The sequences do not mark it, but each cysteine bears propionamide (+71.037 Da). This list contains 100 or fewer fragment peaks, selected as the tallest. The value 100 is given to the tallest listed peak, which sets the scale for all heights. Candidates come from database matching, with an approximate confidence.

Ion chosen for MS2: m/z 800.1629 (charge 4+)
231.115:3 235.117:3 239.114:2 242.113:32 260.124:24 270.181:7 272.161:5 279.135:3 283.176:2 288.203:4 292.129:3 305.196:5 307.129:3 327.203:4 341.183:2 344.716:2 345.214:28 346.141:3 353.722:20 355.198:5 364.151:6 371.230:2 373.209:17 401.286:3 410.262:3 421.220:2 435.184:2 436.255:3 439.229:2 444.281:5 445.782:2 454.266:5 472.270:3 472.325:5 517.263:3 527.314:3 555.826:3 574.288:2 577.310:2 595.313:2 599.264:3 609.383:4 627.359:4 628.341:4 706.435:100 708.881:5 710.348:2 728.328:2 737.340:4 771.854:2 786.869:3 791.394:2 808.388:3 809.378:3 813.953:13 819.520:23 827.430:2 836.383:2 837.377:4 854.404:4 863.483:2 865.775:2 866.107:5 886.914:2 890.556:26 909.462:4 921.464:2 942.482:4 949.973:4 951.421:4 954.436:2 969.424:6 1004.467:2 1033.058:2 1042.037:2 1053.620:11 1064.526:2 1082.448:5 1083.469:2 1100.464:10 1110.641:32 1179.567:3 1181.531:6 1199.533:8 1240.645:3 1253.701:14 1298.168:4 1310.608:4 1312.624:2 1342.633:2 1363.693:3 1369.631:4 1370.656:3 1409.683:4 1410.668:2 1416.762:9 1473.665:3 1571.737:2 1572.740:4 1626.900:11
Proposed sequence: TTGIVMDSGDGVTHTVPIYE[Methyl]GYALPHAILR
Chance of being right: 90%
Formula: C143H225N37O44S; Calculated mass: 3196.6227 Da; Matched intensity: 77%; Backbone bonds with an ion: 19 of 29; Precursor neutral mass: 3196.622 Da; Order not shown by the fragments: T1-G3, S8-V12, T13-T15, P17-I18, L29-R30
Assigned peaks: y6 at 706.435, y10 at 1110.641, b3-H2O at 242.113, a4 at 345.214, y8 at 890.556, b3 at 260.124, y7 at 819.520, y6 2+ at 353.722, b4 at 373.209, y11 at 1253.701, y14 2+ at 813.953, y9 at 1053.620, y14 at 1626.900, y12 at 1416.762, int. GIV at 270.181, int. YE[Methyl]G at 364.151, b5-H2O at 454.266, b4-H2O at 355.198, y5 2+ at 305.196, y24 3+ isotope at 866.107, y4 at 472.325, int. TGI at 272.161, y12 2+ at 708.881, y5 at 609.383, y24 2+ at 1298.168, y25 3+ at 909.462, b16 isotope at 1572.740, y11 2+ at 627.359, y2 at 288.203, y26 3+ at 942.482, y10 2+ at 555.826, int. YE[Methyl]-CO at 279.135, y25 2+ at 1363.693, int. GYA at 292.129, int. PIYE[Methyl] at 517.263, int. VMD at 346.141, y7 2+ at 410.262, y3 at 401.286, int. PH at 235.117, int. YE[Methyl] at 307.129, y9 2+ at 527.314, int. VM at 231.115, y23 2+ at 1240.645, y24 3+ at 865.775, y18 2+ at 1033.058, int. PIYE[Methyl]G at 574.288, y15 2+ at 863.483, y23 3+ at 827.430, b16 at 1571.737, y8 2+ at 445.782, int. VTHT at 439.229, int. E[Methyl]GYA at 435.184, int. TGIV at 371.230, int. TH at 239.114

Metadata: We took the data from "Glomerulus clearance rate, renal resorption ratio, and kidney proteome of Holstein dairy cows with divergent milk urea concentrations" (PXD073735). The sample material stems from Bos taurus. Conditions of this sample: strain: German Holstein; material: kidney cortex and medulla; medium: total mixed ration, 15% crude protein. The peptides result from digestion with trypsin. Recorded on Q Exactive HF.